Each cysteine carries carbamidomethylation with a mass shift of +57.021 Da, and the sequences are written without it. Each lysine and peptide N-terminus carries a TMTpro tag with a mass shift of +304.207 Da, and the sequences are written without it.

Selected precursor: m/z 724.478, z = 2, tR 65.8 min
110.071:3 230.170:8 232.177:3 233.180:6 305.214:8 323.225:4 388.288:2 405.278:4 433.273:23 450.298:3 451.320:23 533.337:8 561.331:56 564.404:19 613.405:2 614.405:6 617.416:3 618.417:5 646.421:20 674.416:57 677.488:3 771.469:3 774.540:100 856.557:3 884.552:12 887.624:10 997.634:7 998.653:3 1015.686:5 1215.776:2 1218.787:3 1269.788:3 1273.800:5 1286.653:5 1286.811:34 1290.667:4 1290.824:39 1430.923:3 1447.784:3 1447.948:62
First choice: QQIPILK [0.99]
Mods: only the fixed ones | Explained intensity: 75% | Bonds covered: 6 of 6 | Species: Rattus norvegicus
Identified fragments:
| m/z | ion |
|---|---|
| 774.540 | y4 |
| 1447.948 | p |
| 674.416 | b3 |
| 561.331 | b2 |
| 451.320 | y1 |
| 433.273 | b1 |
| 646.421 | a3 |
| 564.404 | y2 |
| 884.552 | b5 |
| 887.624 | y5 |
| 305.214 | tag ion |
| 533.337 | a2 |
| 997.634 | b6 |
| 1015.686 | y6 |
| 405.278 | a1 |
| 677.488 | y3 |
| 998.653 | y6-NH3 |
| 771.469 | b4 |
| 856.557 | a5 |

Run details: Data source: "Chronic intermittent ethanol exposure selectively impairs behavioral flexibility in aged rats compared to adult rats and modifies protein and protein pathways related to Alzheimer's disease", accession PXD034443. The sample derives from Rattus norvegicus. Sample conditions: material: hippocampus; time: aged (70 weeks old at start); tmt mix: ethanol gavage and water gavage rats; fraction: 14. Digestion enzyme: trypsin. The spectra were recorded on Q Exactive HF.